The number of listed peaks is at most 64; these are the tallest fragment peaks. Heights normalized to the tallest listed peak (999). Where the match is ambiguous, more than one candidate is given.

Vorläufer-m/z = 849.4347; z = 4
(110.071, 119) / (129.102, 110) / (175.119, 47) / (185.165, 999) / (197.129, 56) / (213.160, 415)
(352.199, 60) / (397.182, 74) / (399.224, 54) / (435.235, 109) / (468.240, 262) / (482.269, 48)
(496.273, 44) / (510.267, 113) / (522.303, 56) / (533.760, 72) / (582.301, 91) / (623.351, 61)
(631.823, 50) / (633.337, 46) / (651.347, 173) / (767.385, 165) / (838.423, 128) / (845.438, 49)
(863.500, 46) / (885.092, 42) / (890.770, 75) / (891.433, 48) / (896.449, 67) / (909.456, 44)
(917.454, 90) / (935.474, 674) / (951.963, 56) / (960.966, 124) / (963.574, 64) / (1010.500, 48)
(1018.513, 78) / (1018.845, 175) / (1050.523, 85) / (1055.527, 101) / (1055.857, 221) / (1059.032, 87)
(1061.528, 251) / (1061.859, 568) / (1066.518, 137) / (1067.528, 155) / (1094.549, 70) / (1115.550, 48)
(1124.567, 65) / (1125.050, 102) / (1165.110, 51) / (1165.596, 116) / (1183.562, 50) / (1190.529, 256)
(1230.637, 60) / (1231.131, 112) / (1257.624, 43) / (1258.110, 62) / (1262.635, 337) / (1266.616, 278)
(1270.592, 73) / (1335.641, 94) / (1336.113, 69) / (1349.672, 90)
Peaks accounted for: y1 +R (175.119) | y3 +PY (435.235) | y4 +F (582.301) | y6 +GQ (767.385) | y7 +A (838.423) | y8 +P (935.474) | y8^2 (468.240) | y9 +M (1066.518) | y9^2 (533.760) | y10 +V (1165.596) | y11 +P (1262.635) | y11^2 (631.823) | y12 +S (1349.672) | y21^2 (1266.616) | y26^3 (1018.513) | y27^3 +E (1061.528) | y28^3 +V (1094.549) | b2 +LV (213.160) | b4 +EG (399.224) | b8 (863.500) | b20^2 (1165.110) | b21^2 +M (1230.637) | y21-18^2 (1257.624) | y21-17^2 (1258.110) | a2 (185.165) | PV internal (197.129) | TLH internal (352.199) | Imm-H (110.071) | y26^3 isotope (1018.845) | y27^3 isotope (1061.859) | y9 isotope (1067.528) | b21^2 isotope (1231.131)
Top candidate: LVEGITLHPIYNKWDEHSPVMPAGQFPYR
Estimated confidence: very high, 99%
Alternative assignments: none
Molecular formula: C158H232N40O42S | Precursor error: +3.8 ppm | Cleavages seen: 15 of 28 | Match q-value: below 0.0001

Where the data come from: Sample source (organism): Akkermansia muciniphila ATCC BAA-835. The sample: strain: MucT (ATCC BAA-835); material: cells; medium: basal medium; treatment: vehicle control; time: 21 h. Digested with trypsin. Run on Orbitrap Exploris 480, fragmented with HCD.